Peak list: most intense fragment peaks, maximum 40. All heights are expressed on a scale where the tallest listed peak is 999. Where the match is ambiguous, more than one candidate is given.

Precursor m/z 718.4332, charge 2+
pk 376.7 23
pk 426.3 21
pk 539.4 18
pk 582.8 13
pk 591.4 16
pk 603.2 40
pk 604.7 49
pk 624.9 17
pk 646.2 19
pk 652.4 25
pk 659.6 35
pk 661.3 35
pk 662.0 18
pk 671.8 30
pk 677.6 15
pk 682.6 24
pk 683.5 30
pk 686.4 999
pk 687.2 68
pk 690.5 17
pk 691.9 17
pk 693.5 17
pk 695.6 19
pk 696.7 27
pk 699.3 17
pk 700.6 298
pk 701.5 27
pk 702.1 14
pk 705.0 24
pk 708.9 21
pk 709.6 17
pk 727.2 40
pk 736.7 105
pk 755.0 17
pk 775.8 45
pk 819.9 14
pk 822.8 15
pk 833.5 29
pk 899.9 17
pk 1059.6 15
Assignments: -
Leading candidate: unknown

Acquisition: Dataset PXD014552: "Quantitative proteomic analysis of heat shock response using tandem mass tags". Material from Saccharomyces cerevisiae was analysed. Sample details: run type: fraction series; method: TMT 2-plex, multinotch SPS-MS3, Orbitrap Fusion; fraction: super-fraction 1. Fragment m/z values are accurate only to about 0.5.